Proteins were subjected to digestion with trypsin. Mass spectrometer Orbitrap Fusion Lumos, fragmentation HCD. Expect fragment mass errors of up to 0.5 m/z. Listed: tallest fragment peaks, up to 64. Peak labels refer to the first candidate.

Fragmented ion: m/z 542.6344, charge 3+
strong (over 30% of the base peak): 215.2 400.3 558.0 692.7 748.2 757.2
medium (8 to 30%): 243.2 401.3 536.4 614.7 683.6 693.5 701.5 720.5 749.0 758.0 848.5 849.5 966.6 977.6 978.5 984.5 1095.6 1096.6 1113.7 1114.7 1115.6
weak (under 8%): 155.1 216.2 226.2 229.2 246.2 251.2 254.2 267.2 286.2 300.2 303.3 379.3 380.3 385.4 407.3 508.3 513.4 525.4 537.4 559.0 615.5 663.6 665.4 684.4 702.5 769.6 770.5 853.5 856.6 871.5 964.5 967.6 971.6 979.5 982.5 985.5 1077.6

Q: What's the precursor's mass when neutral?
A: The m/z less the proton mass (1.00728), all multiplied by 3, is 1624.881 Da.

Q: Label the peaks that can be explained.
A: {"y2 +VK": 246.2, "y3 +G": 303.3, "y4 +P": 400.3, "y5 +I": 513.4, "y7 +ST": 701.5, "y8 +F": 848.5, "y9 +E": 977.6, "y10 +H": 1114.7, "y10++": 558.0, "y11++ +L": 614.7, "y13++ +GV": 692.7, "y14++ +E": 757.2, "b2 +IE": 243.2, "b3 +G": 300.2, "b10": 1113.7, "y2-NH3": 229.2, "y3-NH3": 286.2, "y14-H2O++": 748.2, "b10-H2O": 1095.6, "a2": 215.2, "y13-H2O++ or y7-H2O": 683.6, "y4 isotope": 401.3, "y7 isotope": 702.5, "y8 isotope": 849.5, "y9 isotope": 978.5, "b10-H2O isotope": 1096.6, "y10 isotope": 1115.6}

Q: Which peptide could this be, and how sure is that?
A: IEGVLHEFSTIPGVK
Posterior probability: 99%
Close rivals: nothing close

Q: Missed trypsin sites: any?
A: The peptide contains none.

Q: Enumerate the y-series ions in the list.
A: y2, y3, y4, y5, y7, y8, y9, y10, y11, y13 and y14.

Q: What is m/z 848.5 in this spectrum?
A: m/z 848.5: y8, the last 8 residues (FSTIPGVK), charge 1+.